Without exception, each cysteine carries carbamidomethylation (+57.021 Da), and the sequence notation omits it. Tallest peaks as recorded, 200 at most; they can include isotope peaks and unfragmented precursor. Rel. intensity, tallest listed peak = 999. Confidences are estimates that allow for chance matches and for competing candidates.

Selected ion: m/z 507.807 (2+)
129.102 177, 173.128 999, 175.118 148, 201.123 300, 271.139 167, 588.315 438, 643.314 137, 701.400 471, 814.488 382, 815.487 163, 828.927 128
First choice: SILLK(+114.04)NGR
Reliability: confident
PTMs: a diglycine remnant of ubiquitin on K5
Monoisotopic mass: 1013.5982 Da
Intensity explained: 83%
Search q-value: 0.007
Species: Homo sapiens
Observed mass: 1013.599 Da
Residues whose order the peaks leave open: S1-I2, K5-G7
Peak assignments:
y1	175.12
y4	588.32
y5	701.40
y6	814.49
b2	201.12
a2	173.13
y6 13C	815.49

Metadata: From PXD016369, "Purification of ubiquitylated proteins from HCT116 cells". The sample is from Homo sapiens. The sample: strain: HCT116; material: cells; health: colon carcinoma; treatment: untreated; dose: 0 M; time: 0 min; extract: di-Gly peptide enrichment of TUBE-captured ubiquitylated proteins. Digestion enzyme: trypsin. Data were collected on Q Exactive.